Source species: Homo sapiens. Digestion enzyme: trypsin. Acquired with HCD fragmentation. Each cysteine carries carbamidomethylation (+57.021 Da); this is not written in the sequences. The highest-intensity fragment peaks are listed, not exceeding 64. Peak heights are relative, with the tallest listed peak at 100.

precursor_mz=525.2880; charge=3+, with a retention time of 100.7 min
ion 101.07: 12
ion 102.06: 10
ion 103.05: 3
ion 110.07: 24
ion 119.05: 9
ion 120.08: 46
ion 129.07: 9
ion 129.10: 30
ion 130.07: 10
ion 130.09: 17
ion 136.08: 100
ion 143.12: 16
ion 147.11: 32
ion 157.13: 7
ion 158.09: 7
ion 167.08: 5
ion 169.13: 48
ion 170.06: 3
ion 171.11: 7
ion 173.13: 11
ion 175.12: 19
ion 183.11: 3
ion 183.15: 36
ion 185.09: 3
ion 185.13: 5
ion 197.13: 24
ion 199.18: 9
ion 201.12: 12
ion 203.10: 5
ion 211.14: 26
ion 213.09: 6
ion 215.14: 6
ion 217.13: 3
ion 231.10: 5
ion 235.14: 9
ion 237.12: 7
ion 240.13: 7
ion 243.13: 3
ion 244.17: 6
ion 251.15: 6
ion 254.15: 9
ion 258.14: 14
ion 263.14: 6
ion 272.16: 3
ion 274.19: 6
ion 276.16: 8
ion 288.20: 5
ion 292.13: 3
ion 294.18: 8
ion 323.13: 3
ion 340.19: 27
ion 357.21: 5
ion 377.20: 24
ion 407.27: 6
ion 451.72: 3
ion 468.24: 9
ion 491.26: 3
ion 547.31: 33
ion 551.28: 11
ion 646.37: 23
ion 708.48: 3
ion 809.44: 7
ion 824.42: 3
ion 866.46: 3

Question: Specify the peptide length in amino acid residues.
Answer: 14 residues.

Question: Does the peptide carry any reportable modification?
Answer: No, none to report.

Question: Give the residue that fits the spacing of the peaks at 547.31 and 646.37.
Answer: They sit 99.06 apart, and that matches valine (V) (residue mass 99.07).

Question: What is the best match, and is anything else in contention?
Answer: PVPLEQTYVGITEK
Confidence: very high, 99%
Other contenders: none close

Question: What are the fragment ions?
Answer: 136.08 -> Y immonium | 169.13 -> a2 | 183.15 -> int(PL-CO) | 547.31 -> y5 | 147.11 -> y1 | 129.10 -> y1-H2O | 340.19 -> int(PLE) | 211.14 -> int(PL) | 377.20 -> y3 | 197.13 -> b2 | 646.37 -> y6 | 130.09 -> y1-NH3 | 143.12 -> int(GI-CO) | 258.14 -> y2-H2O | 101.07 -> Q immonium | 102.06 -> E immonium | 235.14 -> int(YV-CO) | 468.24 -> int(PLEQ) | 294.18 -> b3 | 276.16 -> y2 | 809.44 -> y7 | 171.11 -> int(GI) | 213.09 -> int(TE-H2O) | 407.27 -> b4 | 215.14 -> int(IT) | 263.14 -> int(YV) | 203.10 -> int(TE-CO) | 231.10 -> int(TE) | 243.13 -> int(LE)